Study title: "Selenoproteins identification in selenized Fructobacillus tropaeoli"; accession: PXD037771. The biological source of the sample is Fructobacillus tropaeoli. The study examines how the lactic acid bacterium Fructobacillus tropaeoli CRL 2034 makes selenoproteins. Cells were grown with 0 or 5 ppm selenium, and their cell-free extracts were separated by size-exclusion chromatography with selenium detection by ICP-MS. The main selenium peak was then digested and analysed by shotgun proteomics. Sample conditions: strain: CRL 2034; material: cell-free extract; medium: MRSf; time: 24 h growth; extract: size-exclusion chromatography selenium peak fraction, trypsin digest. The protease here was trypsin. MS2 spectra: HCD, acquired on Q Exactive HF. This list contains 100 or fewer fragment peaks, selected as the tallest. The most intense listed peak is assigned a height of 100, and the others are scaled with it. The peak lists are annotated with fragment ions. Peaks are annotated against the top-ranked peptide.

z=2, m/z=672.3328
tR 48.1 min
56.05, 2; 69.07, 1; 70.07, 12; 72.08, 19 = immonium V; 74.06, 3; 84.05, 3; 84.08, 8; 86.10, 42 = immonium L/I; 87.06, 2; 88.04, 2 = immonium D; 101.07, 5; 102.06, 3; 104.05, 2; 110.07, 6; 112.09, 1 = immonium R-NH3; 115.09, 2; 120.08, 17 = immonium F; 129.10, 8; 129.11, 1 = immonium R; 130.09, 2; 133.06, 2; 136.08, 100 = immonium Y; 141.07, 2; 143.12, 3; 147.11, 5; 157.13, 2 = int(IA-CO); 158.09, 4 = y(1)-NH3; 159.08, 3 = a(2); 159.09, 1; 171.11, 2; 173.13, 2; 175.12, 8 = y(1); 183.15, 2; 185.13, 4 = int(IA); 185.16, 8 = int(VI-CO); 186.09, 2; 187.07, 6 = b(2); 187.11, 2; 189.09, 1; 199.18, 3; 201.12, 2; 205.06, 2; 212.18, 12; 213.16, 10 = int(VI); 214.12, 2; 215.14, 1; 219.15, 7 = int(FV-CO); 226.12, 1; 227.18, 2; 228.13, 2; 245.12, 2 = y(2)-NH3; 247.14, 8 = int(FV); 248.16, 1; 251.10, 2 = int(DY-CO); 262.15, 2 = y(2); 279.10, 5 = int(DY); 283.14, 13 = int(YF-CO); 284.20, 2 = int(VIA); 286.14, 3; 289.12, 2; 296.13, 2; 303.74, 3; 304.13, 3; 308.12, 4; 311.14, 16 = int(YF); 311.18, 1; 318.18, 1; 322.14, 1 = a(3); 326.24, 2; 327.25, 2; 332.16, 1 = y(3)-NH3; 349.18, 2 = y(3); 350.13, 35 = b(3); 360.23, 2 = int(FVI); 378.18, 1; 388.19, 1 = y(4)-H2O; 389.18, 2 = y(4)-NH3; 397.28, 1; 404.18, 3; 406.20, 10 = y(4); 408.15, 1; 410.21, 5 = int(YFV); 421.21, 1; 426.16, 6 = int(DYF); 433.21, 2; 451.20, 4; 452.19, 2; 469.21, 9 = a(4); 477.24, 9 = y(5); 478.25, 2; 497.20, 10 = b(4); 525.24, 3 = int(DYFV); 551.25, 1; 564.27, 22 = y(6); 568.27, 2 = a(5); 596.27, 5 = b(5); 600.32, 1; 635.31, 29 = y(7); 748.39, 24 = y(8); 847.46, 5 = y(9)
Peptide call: ADYFVIASAGSSR [99%]
Mods: none
Calculated mass: 1342.6517 Da
Error: -0.5 ppm
Share of listed intensity explained: 75%
Cleavages seen: 11 of 12
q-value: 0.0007
Protein match: Ribosomal silencing factor RsfS (rsfS, A0A3F3HBU2)
Organism: Fructobacillus tropaeoli
Neutral mass: 1342.651 Da
Termini: one end was not made by the enzyme
Order not fixed by the main ion series: A1-D2